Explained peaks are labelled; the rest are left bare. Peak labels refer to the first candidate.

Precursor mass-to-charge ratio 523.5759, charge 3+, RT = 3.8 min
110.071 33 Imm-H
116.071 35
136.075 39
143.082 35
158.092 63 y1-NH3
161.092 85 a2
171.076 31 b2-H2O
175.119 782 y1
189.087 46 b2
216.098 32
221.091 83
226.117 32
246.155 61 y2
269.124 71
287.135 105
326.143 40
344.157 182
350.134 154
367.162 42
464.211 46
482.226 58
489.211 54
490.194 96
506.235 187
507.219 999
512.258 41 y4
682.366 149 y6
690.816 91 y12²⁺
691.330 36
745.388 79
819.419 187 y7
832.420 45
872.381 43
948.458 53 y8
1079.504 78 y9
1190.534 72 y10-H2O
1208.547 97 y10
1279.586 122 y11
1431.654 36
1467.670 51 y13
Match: TSTAEMEHGLHEAR
Reliability: very high
Chemical formula: C63H101N21O24S; Theoretical neutral mass: 1567.7049 Da; Mass error: +0.6 ppm; Intensity explained: 45%; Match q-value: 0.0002

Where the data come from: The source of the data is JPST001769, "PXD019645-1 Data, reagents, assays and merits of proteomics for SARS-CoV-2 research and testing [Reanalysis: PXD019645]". Protease used: trypsin. Analysis was carried out on Orbitrap Fusion Lumos.